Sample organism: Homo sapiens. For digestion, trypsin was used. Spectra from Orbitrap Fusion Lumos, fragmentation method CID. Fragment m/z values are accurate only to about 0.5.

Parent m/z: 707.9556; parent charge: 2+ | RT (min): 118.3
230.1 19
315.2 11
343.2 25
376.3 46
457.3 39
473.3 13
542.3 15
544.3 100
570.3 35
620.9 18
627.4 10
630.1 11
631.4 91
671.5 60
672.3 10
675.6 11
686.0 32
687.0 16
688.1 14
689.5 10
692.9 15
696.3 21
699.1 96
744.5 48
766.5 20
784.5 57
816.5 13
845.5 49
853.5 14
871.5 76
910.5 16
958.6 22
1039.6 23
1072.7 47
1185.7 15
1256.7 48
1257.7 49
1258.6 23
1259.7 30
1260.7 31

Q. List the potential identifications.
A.
#1 [+229.1629]-LNLTLSPAK[+229.1629] (confident)

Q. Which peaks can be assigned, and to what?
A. 315.2 -> a1; 343.2 -> b1; 376.3 -> y1; 457.3 -> b2; 542.3 -> a3; 544.3 -> y3; 570.3 -> b3; 631.4 -> y4; 671.5 -> b4; 672.3 -> b4 iso1; 699.1 -> precursor-H2O^2+; 744.5 -> y5; 766.5 -> b5-H2O; 784.5 -> b5; 845.5 -> y6; 853.5 -> b6-H2O; 871.5 -> b6; 958.6 -> y7; 1039.6 -> b8; 1072.7 -> y8